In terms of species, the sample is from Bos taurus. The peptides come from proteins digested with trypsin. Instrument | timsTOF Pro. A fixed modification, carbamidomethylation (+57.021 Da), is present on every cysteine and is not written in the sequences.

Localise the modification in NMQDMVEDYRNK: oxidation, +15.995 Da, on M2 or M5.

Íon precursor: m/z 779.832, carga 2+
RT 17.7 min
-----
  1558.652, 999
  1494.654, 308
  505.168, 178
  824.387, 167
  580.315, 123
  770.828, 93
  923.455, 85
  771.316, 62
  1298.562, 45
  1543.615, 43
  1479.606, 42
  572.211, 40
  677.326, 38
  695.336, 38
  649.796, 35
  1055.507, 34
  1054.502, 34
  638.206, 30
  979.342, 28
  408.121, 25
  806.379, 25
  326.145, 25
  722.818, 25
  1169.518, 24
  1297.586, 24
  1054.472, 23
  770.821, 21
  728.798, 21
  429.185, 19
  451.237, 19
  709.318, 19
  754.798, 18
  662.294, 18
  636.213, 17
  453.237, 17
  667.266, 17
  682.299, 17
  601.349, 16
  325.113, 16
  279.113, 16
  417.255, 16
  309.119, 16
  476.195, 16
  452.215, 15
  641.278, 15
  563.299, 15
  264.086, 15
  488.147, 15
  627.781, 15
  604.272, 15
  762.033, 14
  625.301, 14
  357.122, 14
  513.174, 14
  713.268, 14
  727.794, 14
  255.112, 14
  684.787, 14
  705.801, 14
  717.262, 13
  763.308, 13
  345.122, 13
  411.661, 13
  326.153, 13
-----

Result: site M2, NM(+15.99)QDMVEDYRNK. On the basis of b4 at 505.168, y8 at 1054.502 and y9 at 1169.518, the site that fits is M2, not M5.

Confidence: confident, 99%
Peak annotations: {"b3-CH4SO": 326.15, "y3": 417.26, "b4-NH3": 488.15, "b4": 505.17, "y4-NH3": 563.30, "b5-CH4SO": 572.21, "y4": 580.32, "b5": 636.21, "y5-H2O": 677.33, "y5": 695.34, "b6-H2O": 717.26, "y11++": 722.82, "p-H2O++": 770.83, "p-NH3++": 771.32, "y6-H2O": 806.38, "y6": 824.39, "y7": 923.46, "b8": 979.34, "y8": 1054.50, "y8 isotope": 1055.51, "y9": 1169.52, "y10": 1297.59, "p": 1558.65}